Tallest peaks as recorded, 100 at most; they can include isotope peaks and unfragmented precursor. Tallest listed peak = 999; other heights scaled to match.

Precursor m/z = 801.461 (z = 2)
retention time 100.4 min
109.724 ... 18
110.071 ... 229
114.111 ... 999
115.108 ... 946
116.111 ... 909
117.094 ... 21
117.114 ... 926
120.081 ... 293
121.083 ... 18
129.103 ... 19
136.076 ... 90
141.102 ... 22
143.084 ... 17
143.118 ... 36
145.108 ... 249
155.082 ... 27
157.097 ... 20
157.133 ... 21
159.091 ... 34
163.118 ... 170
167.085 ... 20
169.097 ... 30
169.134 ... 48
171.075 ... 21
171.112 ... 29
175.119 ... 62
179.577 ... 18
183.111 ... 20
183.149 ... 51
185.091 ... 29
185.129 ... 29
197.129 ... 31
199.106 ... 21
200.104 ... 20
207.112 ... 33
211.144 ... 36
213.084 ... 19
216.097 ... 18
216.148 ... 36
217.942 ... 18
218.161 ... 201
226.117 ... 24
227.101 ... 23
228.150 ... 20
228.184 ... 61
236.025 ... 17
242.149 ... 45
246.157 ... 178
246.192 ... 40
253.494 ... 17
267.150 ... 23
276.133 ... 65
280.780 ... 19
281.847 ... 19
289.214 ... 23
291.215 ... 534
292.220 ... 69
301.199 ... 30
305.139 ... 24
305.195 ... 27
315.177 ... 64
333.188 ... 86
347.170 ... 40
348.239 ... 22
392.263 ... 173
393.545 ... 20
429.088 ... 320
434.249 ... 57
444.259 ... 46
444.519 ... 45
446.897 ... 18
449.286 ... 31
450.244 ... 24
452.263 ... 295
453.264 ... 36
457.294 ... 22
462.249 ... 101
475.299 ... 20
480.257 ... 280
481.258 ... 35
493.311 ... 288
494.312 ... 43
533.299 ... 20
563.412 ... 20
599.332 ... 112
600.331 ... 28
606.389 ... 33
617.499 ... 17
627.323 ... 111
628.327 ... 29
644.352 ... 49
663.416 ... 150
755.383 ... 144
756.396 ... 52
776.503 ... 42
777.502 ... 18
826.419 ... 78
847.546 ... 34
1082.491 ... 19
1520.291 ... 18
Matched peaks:
291.215,y1
392.263,y2
493.311,y3
606.389,y4
663.416,y5
776.503,y6
847.546,y7
246.157,b1
333.188,b2
480.257,b3
627.323,b4
755.383,b5
826.419,b6
475.299,y3-H2O
315.177,b2-H2O
462.249,b3-H2O
218.161,a1
305.195,a2
452.263,a3
599.332,a4
143.118,internal LG-CO
157.133,internal AL-CO
171.112,internal LG
185.129,internal AL
200.104,internal QA
242.149,internal ALG
276.133,internal FQ
347.170,internal FQA
120.081,Imm-F
145.108,whole tag
114.111,reporter
115.108,reporter
116.111,reporter
117.114,reporter
121.083,Imm-F iso1
292.220,y1 iso1
453.264,a3 iso1
481.258,b3 iso1
494.312,y3 iso1
600.331,a4 iso1
628.327,b4 iso1
777.502,y6 iso1
Leading candidate: [+144.1021]-TSFFQALGITTK[+144.1021]
Conf.: secure, 99%
Lower-ranked matches: -
PTMs: an iTRAQ 4-plex tag on the N-terminus and an iTRAQ 4-plex tag on K12
Calculated mass: 1600.9068 Da
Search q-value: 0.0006
Stretches of unproven order: none

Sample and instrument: The sample analysed here came from Homo sapiens. Sample conditions: strain: HCT116; material: cells; health: colorectal cancer; itraq mix: metastatic clone (116, 117) vs non-metastatic parent clone (114, 115). The protein sample was treated with trypsin for digestion. Measured on LTQ Orbitrap Velos.